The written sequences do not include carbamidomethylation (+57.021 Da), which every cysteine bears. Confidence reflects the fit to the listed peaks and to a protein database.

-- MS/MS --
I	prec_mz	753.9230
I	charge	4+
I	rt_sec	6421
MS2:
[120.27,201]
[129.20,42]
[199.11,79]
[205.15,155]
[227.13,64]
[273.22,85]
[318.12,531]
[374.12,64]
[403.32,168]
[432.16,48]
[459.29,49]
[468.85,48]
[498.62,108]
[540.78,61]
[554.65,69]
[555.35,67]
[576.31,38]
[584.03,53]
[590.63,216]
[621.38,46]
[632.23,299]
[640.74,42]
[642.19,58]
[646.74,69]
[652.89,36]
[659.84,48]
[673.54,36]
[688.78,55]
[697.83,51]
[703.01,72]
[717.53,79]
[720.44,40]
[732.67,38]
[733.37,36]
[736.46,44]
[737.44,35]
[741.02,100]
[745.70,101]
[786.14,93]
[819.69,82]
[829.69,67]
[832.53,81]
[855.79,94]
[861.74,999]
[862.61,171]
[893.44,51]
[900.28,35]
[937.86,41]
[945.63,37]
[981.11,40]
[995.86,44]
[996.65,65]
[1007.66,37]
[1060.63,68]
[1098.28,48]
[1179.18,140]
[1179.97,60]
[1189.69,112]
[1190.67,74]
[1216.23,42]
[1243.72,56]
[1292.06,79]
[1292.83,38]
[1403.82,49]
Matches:
#1 FGLIPEFVGRLPVLATLEDLDEEALKK, 99%
Mods: none
Molecular formula: C140H226N32O41
Calculated mass: 3011.6583 Da
Error: +1.5 ppm
Bond coverage: 10 of 26
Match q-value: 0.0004
Taxon: Methylorubrum extorquens
Precursor neutral mass: 3011.663 Da
Residues whose order the peaks leave open: F1-G2, P5-A15, T16-L17, A24-K27
Annotation:
imm F: 120.27
y1-H2O: 129.20
b2: 205.15
b3: 318.12
a4: 403.32
y4: 459.29
y6: 717.53
y7: 832.53
y23-H2O(3+) or b16(2+): 855.79
y23(3+): 861.74
y8: 945.63
y9: 1060.63
y10: 1189.69
y10 M+1: 1190.67
y12: 1403.82

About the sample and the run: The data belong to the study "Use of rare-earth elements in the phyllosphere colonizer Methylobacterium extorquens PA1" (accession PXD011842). The analysed material came from Methylorubrum extorquens PA1. The sample: strain: PA1; material: bacterial cells; setting: in planta (Arabidopsis thaliana phyllosphere). Peptides were generated by digestion with trypsin. Measured on Orbitrap Fusion (HCD). Fragment m/z values are accurate only to about 0.5.